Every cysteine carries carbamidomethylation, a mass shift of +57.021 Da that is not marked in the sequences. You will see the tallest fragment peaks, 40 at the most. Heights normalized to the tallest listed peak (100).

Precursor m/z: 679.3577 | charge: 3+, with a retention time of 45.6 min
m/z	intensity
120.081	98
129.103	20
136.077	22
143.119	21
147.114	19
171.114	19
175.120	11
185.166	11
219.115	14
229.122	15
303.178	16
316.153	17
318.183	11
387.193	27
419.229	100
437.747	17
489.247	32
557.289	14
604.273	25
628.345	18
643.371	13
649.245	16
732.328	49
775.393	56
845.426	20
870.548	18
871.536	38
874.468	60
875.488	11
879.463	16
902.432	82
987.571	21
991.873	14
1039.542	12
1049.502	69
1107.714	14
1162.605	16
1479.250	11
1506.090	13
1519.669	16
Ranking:
1. [Acetyl]-KVEGTAFVIFGIQDGEQR (0.99)
Mods: acetylation on the N-terminus
Molecular formula: C91H142N24O29
Cleavages seen: 12 of 17
Source protein: Complement C3 (C3, P01024)
Location: 264-281
Protein's organism: Homo sapiens
Observed mass: 2035.051 Da
Order taken from the database: V2-T5, A6-F7, G15-E16
Ion assignments:
120.081	98	imm(F)
129.103	20	none
136.077	22	none
143.119	21	a1+
147.114	19	none
171.114	19	b1+
175.120	11	y1+
185.166	11	none
219.115	14	AF internal
229.122	15	none
303.178	16	y2+
316.153	17	none
318.183	11	AFV internal
387.193	27	none
419.229	100	TAFV internal
437.747	17	none
489.247	32	y4+
557.289	14	b5+
604.273	25	y5+
628.345	18	none
643.371	13	none
649.245	16	none
732.328	49	y6+
775.393	56	b7+
845.426	20	y7+
870.548	18	none
871.536	38	none
874.468	60	b8+
875.488	11	none
879.463	16	none
902.432	82	y8+
987.571	21	none
991.873	14	none
1039.542	12	none
1049.502	69	y9+
1107.714	14	none
1162.605	16	y10+
1479.250	11	none
1506.090	13	none
1519.669	16	none

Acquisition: Sample: Homo sapiens. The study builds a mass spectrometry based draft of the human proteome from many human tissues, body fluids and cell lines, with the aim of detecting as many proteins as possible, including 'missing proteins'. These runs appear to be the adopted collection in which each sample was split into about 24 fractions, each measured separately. Protein digestion was performed with trypsin. The technique used to fragment the peptides was HCD.